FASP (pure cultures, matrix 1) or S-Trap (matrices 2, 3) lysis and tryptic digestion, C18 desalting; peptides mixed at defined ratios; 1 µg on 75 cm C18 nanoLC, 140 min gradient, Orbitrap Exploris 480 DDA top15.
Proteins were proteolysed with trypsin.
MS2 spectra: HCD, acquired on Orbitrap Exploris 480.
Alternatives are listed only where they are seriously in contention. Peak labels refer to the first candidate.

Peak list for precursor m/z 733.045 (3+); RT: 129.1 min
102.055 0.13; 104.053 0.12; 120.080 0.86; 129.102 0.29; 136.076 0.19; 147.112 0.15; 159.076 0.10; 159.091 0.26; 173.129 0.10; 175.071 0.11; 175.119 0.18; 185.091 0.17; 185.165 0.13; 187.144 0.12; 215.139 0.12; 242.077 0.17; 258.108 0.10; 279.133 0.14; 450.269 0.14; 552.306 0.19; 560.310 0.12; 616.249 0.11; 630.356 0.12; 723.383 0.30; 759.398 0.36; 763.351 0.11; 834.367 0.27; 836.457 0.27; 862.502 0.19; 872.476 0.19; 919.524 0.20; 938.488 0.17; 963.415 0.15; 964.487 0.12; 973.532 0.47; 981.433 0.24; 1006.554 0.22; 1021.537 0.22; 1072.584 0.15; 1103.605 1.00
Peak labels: {"y1": 147.112, "y4": 450.269, "y8": 862.502, "y9": 919.524, "y10": 1006.554, "y11": 1103.605, "y11++": 552.306, "b7": 616.249, "b9": 834.367, "b10": 981.433, "y1-H2O": 129.102, "b3-H2O": 242.077, "b10-H2O": 963.415, "a2": 175.071, "internal PS": 185.091, "internal TL-CO": 187.144, "internal TL": 215.139, "internal GAE": 258.108, "Imm-E": 102.055, "Imm-F": 120.080}
Peptide: DSGAEGVFAFLPSGPTTLGFVK
P(correct): 0.90
Lower-ranked matches: none
Elemental formula: C102H153N23O31; Monoisotopic mass: 2196.1103 Da; Share of listed intensity explained: 56%; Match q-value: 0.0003; Precursor neutral mass: 2196.113 Da